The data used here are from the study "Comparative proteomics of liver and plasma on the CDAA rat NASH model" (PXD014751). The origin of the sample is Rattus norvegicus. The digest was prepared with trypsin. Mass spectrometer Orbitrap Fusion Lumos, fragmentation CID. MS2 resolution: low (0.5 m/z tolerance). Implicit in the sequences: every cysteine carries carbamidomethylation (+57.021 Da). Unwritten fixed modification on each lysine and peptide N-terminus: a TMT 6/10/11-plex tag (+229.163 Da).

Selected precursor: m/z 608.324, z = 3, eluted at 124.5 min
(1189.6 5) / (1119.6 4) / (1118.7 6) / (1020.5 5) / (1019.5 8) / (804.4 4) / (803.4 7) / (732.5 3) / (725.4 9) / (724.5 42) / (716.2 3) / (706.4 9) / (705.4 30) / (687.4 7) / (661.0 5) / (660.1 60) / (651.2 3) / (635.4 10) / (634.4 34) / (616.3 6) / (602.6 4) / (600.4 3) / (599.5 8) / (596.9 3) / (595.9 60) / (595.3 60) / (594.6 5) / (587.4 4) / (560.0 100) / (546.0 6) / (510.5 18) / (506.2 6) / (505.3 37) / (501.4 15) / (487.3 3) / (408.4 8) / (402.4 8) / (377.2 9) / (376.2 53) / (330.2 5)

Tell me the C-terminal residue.
It is lysine (K).

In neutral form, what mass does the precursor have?
1821.950 Da = 3 × (m/z − 1.00728).

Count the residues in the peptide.
13 amino acid residues.

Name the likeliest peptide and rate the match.
* M[+15.9949]GANIASEVAEEK, high, 99%

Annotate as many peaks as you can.
| m/z | ion |
|---|---|
| 376.2 | y1 |
| 505.3 | y2 |
| 634.4 | y3 |
| 705.4 | y4 |
| 732.5 | b5 |
| 803.4 | b6 |
| 402.4 | b6(2+) |
| 1019.5 | b8 |
| 510.5 | b8(2+) |
| 1118.7 | b9 |
| 560.0 | b9(2+) |
| 1189.6 | b10 |
| 595.3 | b10(2+) |
| 724.5 | b12(2+) |
| 616.3 | y3-18 |
| 687.4 | y4-18 |
| 501.4 | b8-18(2+) |
| 660.1 | y10(2+) or b11(2+) |
| 506.2 | y2+i |
| 635.4 | y3+i |
| 706.4 | y4+i |
| 1119.6 | b9+i |